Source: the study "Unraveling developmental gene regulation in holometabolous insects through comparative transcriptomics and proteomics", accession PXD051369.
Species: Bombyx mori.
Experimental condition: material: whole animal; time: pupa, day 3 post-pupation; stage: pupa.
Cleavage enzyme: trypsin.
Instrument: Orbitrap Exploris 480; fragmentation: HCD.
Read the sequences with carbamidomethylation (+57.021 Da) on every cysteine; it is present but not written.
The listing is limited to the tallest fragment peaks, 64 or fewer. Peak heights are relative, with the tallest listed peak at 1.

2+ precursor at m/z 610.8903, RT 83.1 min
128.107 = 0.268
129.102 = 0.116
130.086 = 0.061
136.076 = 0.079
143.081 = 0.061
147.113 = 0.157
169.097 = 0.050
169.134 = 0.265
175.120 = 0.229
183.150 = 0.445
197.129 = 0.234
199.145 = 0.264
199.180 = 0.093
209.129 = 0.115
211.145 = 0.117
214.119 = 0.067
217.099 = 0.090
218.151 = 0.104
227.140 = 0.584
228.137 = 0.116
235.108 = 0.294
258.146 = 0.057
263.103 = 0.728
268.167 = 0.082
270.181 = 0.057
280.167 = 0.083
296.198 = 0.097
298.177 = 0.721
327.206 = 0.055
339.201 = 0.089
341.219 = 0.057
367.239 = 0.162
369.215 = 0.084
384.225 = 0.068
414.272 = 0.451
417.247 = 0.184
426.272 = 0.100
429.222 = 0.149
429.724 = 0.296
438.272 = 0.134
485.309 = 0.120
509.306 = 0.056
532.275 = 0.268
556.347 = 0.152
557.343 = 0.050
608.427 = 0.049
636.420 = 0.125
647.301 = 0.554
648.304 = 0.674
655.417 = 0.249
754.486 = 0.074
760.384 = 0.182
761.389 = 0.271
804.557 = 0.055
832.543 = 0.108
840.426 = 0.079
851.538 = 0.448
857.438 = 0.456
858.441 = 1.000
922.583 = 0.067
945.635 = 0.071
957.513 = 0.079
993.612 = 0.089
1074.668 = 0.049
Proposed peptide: RLPLGVPVLEK (0.90)
Precursor mass error: +0.7 ppm
Matched intensity: 6%
Protein match: Fatty acid synthase (O01678)
Position in protein: 1132-1142
Protein's organism: Bombyx mori
Precursor neutral mass: 1219.766 Da
Assigned peaks: y1-H2O (129.10), y1-NH3 (130.09), y1 (147.11), y2-H2O (258.15), a6 (608.43), b6 (636.42), b8 (832.54), b9 (945.64), b10 (1074.67)